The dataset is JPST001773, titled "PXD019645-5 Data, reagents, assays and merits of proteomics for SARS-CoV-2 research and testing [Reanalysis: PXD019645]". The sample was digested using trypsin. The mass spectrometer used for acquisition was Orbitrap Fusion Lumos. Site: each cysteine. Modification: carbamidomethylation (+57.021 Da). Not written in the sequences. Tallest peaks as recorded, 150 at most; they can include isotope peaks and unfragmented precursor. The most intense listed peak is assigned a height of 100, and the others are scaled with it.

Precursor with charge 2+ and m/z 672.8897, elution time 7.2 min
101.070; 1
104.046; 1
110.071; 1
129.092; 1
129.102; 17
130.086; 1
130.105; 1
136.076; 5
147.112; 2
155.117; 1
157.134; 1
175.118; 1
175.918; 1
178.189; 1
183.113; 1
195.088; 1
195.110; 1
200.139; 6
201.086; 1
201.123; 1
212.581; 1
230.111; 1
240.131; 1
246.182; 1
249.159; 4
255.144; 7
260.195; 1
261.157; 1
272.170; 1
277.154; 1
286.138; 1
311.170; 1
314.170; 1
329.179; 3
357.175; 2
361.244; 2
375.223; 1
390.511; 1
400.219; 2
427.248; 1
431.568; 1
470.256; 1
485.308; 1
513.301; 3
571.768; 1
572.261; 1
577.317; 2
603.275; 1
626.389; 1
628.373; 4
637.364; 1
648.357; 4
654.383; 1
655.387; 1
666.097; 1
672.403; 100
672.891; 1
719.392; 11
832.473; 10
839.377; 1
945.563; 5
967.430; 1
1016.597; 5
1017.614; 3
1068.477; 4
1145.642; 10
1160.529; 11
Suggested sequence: AKEALIAASETLK
Match confidence: high
Modified residues: none
Chemical formula: C59H105N15O20
Error: -0.9 ppm
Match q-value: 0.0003
Stretches of unproven order: S9-E10
Matched peaks: 129.102 y1-H2O; 130.086 y1-NH3; 130.105 y1-H2O+i; 147.112 y1; 183.113 b2-NH3; 200.139 b2; 201.086 EA internal; 230.111 AAS internal; 260.195 y2; 311.170 b3-H2O; 314.170 EAL internal; 329.179 b3; 361.244 y3; 400.219 b4; 485.308 a5; 513.301 b5; 577.317 y5; 626.389 b6; 628.373 y12-H2O^2; 637.364 y12^2; 648.357 y6; 672.891 precursor^2; 719.392 y7; 832.473 y8; 945.563 y9; 1016.597 y10; 1145.642 y11